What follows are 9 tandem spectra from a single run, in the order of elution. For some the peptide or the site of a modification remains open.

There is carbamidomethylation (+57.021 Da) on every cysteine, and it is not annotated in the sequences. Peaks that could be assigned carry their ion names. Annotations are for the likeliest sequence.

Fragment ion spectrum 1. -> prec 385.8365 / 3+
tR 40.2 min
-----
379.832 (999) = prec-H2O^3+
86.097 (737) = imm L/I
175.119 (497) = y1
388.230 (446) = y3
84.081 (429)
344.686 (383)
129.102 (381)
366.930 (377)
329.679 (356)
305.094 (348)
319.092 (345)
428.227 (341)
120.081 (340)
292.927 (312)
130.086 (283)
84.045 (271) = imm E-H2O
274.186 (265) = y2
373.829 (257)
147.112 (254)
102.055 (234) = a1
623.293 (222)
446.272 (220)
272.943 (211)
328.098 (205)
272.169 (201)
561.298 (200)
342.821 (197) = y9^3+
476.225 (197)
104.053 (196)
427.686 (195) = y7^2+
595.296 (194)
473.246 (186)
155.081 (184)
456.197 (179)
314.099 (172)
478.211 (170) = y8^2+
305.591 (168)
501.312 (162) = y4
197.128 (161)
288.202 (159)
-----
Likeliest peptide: EATGEELNVR and a calcium ion in place of two protons (+37.947 Da), position not fixed by the fragments (90%)
Taxon: Bacillus atrophaeus

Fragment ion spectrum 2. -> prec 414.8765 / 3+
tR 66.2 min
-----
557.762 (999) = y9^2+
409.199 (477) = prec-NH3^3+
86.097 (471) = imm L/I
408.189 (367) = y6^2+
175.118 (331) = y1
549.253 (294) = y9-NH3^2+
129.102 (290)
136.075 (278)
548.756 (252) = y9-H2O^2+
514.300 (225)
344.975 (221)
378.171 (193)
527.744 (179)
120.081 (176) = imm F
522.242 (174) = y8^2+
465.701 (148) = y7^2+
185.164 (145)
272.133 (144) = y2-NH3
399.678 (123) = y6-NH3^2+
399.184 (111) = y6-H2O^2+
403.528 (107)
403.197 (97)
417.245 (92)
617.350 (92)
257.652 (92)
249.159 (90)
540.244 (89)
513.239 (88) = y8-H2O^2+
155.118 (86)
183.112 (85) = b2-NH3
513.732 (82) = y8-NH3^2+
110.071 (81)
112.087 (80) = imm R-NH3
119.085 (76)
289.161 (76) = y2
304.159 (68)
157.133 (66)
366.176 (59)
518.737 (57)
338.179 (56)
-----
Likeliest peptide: KAIDFLVENR with a calcium ion in place of two protons (+37.947 Da); the site is not settled (90%)
Taxon: Bacillus atrophaeus

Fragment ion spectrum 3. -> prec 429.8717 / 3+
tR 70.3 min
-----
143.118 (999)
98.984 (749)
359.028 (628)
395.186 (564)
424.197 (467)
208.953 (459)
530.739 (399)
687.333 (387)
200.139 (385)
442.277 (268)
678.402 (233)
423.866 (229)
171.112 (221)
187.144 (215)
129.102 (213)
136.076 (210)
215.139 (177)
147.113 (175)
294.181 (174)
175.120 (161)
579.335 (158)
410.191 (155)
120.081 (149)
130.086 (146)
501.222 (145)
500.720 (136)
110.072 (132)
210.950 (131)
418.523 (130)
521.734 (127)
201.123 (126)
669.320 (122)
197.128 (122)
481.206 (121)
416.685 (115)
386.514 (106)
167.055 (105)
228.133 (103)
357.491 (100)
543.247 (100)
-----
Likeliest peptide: unidentified

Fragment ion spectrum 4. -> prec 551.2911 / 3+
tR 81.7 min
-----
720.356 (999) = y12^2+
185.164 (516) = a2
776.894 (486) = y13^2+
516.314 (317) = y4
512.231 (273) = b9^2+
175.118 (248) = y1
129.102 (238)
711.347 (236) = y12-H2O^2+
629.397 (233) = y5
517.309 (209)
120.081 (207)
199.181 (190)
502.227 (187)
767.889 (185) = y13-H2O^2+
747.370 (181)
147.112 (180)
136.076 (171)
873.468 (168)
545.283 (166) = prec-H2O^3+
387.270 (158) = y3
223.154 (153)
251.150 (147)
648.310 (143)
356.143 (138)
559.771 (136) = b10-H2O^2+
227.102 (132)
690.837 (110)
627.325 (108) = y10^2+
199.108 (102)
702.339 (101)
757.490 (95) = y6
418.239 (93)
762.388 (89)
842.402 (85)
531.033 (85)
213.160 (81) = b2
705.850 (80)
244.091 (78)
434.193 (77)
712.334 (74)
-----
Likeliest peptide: VLGEISEEKLEIVR + a calcium ion in place of two protons (+37.947 Da) (site open) (90%)
Taxon: Bacillus atrophaeus

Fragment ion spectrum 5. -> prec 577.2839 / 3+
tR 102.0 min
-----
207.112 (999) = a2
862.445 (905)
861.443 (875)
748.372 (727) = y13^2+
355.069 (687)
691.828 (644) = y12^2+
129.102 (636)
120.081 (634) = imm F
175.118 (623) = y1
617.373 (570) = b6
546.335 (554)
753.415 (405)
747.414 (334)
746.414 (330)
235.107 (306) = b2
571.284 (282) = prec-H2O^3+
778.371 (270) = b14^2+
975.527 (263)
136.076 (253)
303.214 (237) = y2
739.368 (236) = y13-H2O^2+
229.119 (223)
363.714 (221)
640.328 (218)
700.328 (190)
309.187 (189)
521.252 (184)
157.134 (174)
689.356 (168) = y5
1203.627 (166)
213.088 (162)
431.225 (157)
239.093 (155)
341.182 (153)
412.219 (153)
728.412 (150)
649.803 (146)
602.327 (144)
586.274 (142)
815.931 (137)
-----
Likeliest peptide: SFLGIVGSLEEQEKR with a calcium ion in place of two protons (+37.947 Da) (unlocalised) (40%)

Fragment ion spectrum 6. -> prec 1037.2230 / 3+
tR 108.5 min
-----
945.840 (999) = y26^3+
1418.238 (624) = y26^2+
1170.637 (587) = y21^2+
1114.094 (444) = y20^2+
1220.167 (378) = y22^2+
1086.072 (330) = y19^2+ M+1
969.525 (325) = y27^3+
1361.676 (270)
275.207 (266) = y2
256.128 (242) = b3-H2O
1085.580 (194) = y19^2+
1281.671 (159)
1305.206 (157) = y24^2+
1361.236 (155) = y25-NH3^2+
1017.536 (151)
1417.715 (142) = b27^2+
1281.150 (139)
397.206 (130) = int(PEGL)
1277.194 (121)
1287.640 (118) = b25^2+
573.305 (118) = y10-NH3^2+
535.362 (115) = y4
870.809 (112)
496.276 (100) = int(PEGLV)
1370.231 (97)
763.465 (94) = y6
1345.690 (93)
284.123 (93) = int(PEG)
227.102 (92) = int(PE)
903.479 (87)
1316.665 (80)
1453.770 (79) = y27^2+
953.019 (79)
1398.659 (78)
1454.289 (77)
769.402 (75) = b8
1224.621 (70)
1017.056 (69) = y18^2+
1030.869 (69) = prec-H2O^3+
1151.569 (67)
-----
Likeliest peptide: TTAPEGLVLGHEITGEVIEAGRDVEFIKK at M+1 (90%)
Chemical formula: C138H226N36O45; Explained intensity: 78%; Taxon: Bacillus atrophaeus

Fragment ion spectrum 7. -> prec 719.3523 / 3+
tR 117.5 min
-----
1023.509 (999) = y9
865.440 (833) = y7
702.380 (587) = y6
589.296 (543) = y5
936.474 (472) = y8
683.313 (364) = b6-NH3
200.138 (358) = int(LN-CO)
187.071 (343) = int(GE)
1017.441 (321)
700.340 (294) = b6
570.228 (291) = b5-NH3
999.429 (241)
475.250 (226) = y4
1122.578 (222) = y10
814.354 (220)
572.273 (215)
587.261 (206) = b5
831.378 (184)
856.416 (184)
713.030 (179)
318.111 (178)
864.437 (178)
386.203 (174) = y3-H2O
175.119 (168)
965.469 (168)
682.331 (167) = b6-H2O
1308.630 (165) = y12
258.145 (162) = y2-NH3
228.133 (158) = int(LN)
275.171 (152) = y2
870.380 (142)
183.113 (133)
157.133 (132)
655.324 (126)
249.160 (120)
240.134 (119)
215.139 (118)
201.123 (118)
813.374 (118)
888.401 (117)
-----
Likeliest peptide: QASNWLM[Oxidation]GEVSAYLNAEQK at M+1 (90%)
Chemical formula: C93H143N25O32S; Explained intensity: 66%; Taxon: Bacillus atrophaeus

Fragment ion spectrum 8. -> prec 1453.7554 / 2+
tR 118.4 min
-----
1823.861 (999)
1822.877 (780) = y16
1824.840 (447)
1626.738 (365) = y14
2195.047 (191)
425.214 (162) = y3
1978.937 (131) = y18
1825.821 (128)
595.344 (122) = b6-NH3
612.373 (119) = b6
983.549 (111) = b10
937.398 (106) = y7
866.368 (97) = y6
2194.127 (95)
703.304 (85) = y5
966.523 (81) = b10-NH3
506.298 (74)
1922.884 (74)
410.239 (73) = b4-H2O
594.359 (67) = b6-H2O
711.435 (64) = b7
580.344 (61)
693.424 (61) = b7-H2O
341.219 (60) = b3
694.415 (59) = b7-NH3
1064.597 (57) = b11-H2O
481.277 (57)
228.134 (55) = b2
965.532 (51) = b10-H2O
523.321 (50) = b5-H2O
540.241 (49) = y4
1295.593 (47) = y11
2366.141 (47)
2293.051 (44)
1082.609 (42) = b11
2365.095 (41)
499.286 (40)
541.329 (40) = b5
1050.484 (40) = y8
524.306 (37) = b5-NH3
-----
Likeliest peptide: QVISLAVSQGVPVPSFSSALAYYDSYR at M+2 (90%)
Chemical formula: C133H202N32O41; Explained intensity: 57%; Taxon: Bacillus atrophaeus

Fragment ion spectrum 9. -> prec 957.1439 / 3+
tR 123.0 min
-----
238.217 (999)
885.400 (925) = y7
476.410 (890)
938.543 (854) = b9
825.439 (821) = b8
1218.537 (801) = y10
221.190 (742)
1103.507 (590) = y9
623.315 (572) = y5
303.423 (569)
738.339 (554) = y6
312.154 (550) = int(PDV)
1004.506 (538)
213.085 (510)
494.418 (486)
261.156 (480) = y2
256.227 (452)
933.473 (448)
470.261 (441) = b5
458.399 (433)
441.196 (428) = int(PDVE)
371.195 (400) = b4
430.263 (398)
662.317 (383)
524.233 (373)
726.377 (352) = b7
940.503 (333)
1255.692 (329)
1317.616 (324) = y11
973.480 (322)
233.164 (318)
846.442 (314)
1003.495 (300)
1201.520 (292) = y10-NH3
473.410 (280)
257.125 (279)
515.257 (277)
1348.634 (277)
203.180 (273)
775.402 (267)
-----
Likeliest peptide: VAEAVQQVLPDVETAVDFAFDSFQNK at M+2 (90%)
Chemical formula: C129H195N31O43; Explained intensity: 44%; Taxon: Bacillus atrophaeus

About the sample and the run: This one is from Bacillus atrophaeus ATCC 9372. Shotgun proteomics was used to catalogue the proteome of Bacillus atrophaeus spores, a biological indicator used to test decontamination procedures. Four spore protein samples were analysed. The sample: strain: ATCC 9372; material: spores; extract: SDS-PAGE single band, trypsin digest. enzyme=trypsin. Data acquired on Q Exactive HF.